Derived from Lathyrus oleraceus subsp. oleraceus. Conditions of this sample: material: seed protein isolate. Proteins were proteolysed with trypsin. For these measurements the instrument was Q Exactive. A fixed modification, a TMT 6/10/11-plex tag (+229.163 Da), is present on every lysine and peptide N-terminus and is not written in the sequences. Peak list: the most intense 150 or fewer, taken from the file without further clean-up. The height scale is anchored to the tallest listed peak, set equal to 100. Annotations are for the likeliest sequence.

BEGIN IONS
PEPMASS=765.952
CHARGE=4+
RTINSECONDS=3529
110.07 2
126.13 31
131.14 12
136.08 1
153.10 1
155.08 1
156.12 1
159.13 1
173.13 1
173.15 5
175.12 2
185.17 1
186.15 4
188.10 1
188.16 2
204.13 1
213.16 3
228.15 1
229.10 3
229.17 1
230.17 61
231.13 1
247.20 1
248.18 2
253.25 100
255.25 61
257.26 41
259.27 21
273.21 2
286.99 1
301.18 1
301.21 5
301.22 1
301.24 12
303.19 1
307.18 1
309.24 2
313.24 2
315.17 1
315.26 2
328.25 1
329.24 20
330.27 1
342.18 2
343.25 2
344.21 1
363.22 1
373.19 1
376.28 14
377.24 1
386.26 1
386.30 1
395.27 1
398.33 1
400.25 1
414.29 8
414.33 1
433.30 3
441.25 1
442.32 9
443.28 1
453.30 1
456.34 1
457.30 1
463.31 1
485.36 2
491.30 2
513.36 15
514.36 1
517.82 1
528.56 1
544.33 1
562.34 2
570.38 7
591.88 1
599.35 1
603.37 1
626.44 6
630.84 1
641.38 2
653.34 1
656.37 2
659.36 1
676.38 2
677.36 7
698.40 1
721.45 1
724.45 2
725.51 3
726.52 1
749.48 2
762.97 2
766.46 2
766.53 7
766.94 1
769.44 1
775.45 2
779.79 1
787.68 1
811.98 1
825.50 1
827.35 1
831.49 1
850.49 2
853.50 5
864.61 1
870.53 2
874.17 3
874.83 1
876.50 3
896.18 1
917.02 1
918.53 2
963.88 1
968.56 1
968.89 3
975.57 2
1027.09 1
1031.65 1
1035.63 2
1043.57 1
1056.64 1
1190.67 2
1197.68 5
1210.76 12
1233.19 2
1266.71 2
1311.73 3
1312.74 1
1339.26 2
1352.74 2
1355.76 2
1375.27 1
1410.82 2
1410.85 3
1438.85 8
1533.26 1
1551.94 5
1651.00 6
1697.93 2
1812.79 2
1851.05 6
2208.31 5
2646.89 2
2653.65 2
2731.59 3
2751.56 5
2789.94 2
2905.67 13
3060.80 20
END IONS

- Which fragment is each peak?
  y1 +K 376.28
y2 +D 491.30
y4 +GE 677.36
y5++ +K 517.82
y6++ +Y 599.35
y7 +N 1311.73
y7++ 656.37
y10++ +IVV 811.98
y12 +PM 1851.05
y13 +K 2208.31
y14+++ +E 779.79
b1 +V 329.24
b2 +I 442.32
b3 +A 513.36
b4 +G 570.38
b6 +PG 724.45
b7 +E 853.50
b8 +K 1210.76
b10 +PM 1438.85
b11 +I 1551.94
b12 +V 1651.00
y4-H2O 659.36
y12-H2O++ 917.02
a1 301.24
a2 414.33
a3 485.36
a7 825.50
a10 1410.85
precursor 3060.80
PMI internal 342.18
PMIV internal 441.25
GEK internal 544.33
PGEK internal 641.38
Y immonium 136.08
whole tag 230.17
reporter ion 126.13
reporter ion 131.14
b3 isotope 514.36
y7 isotope 1312.74

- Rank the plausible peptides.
  VIAGPGEKPMIVVNYKGEDK
Confidence: confident
Next best: none in contention